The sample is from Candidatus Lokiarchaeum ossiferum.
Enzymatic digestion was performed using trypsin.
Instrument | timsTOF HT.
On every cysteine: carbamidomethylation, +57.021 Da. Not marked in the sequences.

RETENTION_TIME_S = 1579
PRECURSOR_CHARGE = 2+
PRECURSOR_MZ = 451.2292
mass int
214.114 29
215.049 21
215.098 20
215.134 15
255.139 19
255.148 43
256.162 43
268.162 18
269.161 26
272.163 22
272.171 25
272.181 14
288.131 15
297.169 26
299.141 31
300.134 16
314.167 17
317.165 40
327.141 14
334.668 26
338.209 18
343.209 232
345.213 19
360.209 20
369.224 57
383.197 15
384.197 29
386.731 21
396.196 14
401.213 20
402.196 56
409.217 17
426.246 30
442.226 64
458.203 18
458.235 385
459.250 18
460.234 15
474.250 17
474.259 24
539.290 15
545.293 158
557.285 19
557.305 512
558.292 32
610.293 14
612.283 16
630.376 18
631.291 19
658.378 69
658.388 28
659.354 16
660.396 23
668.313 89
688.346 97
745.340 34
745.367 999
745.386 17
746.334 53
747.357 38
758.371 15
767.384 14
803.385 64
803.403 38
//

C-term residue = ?
That is arginine (R).

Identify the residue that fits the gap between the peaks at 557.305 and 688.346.
The difference is 131.041, which corresponds to methionine (M), residue mass 131.040.

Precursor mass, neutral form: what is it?
It comes to 900.444 Da, via (m/z − 1.00728) × 2.

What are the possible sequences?
GVGMVDAPR [99%]

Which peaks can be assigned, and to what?
* 745.367 = y7
* 557.305 = y5
* 458.235 = y4
* 343.209 = y3
* 688.346 = y6
* 442.226 = precursor-H2O^2+
* 255.148 = y2-NH3
* 272.171 = y2
* 612.283 = b7-H2O
* 539.290 = y5-H2O

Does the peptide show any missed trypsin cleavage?
No missed cleavages.

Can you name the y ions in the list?
y2, y3, y4, y5, y6 and y7.

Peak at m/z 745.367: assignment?
m/z: 745.367 | Ion: y7 | Description: the last 7 residues (GMVDAPR), charge 1+

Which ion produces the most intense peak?
It is y7 at m/z 745.367: the last 7 residues (GMVDAPR), charge 1+.